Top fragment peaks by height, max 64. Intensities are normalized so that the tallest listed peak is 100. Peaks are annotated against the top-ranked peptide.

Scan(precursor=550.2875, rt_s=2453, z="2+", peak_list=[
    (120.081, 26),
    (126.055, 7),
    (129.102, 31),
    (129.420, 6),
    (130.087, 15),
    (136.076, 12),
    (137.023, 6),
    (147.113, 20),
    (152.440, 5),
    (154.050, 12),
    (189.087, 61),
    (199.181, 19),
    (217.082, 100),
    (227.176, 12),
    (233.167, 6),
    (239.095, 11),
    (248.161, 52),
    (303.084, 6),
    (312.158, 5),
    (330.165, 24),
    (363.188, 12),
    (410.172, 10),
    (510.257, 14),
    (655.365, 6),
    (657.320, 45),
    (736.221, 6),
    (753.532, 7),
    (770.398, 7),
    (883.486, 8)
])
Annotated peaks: 147.113 is y1 | 248.161 is y2 | 363.188 is y3 | 510.257 is y4 | 657.320 is y5 | 883.486 is y7 | 217.082 is b2 | 330.165 is b3 | 129.102 is y1-H2O | 130.087 is y1-NH3 | 312.158 is b3-H2O | 189.087 is a2 | 199.181 is internal-LI-CO | 227.176 is internal-LI | 410.172 is internal-FFD | 120.081 is F immonium
Proposed peptide: SELIFFDTK
Estimated probability: 0.99
Alternative assignments: none found
PTMs: none
Monoisotopic mass: 1098.5597 Da
Mass error: +0.7 ppm
Share of listed intensity explained: 83%
Measured neutral mass: 1098.560 Da
Order not fixed by the main ion series: S1-E2

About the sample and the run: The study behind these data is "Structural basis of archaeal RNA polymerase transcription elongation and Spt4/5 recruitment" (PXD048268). Taxonomy: Pyrococcus furiosus. Experimental condition: material: His-tag affinity eluate from cell lysate; genotype: His-tagged rpoD (RNA polymerase subunit D); treatment: pulldown bait: His-tagged RNA polymerase; time: 12 hours growth; medium: half-strength SME with yeast extract, peptone, pyruvate; setting: 95 °C, anaerobic. The proteins underwent trypsin digestion. The instrument in this experiment was Q Exactive HF.